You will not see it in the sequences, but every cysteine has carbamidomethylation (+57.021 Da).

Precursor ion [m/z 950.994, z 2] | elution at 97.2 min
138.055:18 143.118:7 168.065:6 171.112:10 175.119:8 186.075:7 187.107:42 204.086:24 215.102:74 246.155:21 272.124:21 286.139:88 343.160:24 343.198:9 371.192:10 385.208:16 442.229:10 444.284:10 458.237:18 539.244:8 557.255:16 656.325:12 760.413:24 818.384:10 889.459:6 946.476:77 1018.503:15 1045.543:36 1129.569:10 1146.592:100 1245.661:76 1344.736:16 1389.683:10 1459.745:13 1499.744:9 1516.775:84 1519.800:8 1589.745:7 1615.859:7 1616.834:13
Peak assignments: 1146.592 [y10] | 286.139 [b3] | 1516.775 [y14] | 946.476 [y8] | 1245.661 [y11] | 215.102 [b2] | 187.107 [a2] | 1045.543 [y9] | 343.160 [internal AVGD] | 760.413 [y6] | 272.124 [internal VGD] | 557.255 [b6] | 1344.736 [y12] | 385.208 [b4] | 1459.745 [y13] | 656.325 [b7] | 442.229 [b5] | 171.112 [internal VA] | 1129.569 [y10-NH3] | 371.192 [internal VGDV] | 444.284 [y4] | 1499.744 [y14-NH3] | 539.244 [b6-H2O] | 143.118 [internal VA-CO] | 1615.859 [y15] | 889.459 [y7]
Rank 1: DVAVGDVVTVGECRPLSK
P(correct): 0.99
Modified residues: only the fixed ones | Calculated monoisotopic mass: 1899.9724 Da | Intensity explained: 82% | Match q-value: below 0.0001 | Species: Schistosoma mansoni

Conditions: The sample analysed here came from Schistosoma mansoni. Recorded for this sample: material: male head; time: adult, 45 days after mouse infection; sex: male. Proteolytic enzyme: trypsin.